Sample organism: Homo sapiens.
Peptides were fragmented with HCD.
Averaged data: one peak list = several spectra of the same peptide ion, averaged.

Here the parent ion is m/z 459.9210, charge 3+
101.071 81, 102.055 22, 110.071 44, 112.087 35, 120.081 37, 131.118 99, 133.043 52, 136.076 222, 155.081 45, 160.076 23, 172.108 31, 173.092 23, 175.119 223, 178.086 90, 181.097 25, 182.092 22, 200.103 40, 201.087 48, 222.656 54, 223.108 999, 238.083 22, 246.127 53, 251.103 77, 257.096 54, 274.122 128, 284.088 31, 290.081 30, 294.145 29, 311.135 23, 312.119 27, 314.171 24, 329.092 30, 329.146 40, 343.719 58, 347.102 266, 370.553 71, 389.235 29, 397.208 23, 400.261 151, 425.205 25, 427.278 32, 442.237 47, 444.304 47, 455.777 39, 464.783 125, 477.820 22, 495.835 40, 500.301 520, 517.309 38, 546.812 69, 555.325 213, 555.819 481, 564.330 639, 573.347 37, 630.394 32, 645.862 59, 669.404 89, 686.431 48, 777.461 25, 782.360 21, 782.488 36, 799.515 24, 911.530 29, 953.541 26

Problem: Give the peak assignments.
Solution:
175.119	y1
444.304	y3
222.656	y3^2
573.347	y4
686.431	y5
343.719	y5^2
799.515	y6
400.261	y6^2
464.783	y7^2
500.301	y8^2
564.330	y9^2
645.862	y10^2
251.103	b2
427.278	y3-NH3
669.404	y5-NH3
782.488	y6-NH3
911.530	y7-NH3
455.777	y7-H2O^2
555.819	y9-NH3^2
223.108	a2
172.108	internal-QA-CO
173.092	internal-AE-CO
200.103	internal-QA
201.087	internal-AE
311.135	internal-QAE-H2O
314.171	internal-AEI
329.146	internal-QAE
101.071	imm Q
102.055	imm E
112.087	imm R-NH3
136.076	imm Y

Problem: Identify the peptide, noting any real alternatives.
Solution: SYQAEIIELRR, probability 99%

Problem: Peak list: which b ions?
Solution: b2.

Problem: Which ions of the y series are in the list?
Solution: y1, y3, y4, y5, y6, y7, y8, y9 and y10.

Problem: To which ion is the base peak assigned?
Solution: The ion a2 accounts for m/z 223.108: the first 2 residues (SY), charge 1+, minus CO.

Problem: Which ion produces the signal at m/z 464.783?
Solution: m/z 464.783 represents y7^2, namely the last 7 residues (EIIELRR), charge 2+.